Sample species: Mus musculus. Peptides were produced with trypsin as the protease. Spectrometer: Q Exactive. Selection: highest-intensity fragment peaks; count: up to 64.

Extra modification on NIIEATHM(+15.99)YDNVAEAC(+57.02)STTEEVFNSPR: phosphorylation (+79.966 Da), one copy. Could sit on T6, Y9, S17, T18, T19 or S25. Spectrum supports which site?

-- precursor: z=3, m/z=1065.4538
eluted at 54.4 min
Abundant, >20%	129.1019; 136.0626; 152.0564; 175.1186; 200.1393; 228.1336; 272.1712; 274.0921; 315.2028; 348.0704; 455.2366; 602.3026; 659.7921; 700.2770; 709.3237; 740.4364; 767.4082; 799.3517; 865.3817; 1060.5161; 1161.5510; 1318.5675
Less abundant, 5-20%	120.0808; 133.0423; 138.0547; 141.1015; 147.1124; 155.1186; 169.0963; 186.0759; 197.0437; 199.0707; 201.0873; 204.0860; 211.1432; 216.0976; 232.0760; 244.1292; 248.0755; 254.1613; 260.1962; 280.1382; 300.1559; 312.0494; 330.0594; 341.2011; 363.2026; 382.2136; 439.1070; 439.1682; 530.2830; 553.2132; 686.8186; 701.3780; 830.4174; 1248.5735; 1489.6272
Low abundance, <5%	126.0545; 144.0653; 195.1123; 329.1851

The position is S25, as in NIIEATHM(+15.99)YDNVAEAC(+57.02)STTEEVFNS(+79.97)PR. Checked against y4 at 553.2132, y5 at 700.2770 and y6 at 799.3517: S25 fits, no fit for T19. Evidence: y4 at 553.2132, y5 at 700.2770 and y6 at 799.3517. Fits S25. Does not fit T18. Placement on S25 fits y4 at 553.2132, y5 at 700.2770 and y6 at 799.3517; placement on S17 does not.

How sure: 99%
Assignments: 709.3237 is b12++, 272.1712 is y2, 200.1393 is a2, 602.3026 is y5-H3PO4, 228.1336 is b2, 700.2770 is y5, 659.7921 is b11++, 1318.5675 is b11, 1161.5510 is y10-H3PO4, 1060.5161 is y9-H3PO4, 175.1186 is y1, 799.3517 is y6, 455.2366 is y4-H3PO4, 553.2132 is y4, 201.0873 is int(EA), 830.4174 is y7-H3PO4, 1248.5735 is y11-H3PO4, 701.3780 is y6-H3PO4, 439.1682 is y3, 254.1613 is y2-H2O, 120.0808 is imm. F, 300.1559 is int(VAE), 232.0760 is int(AC(+57.02)), 133.0423 is imm. C(cam)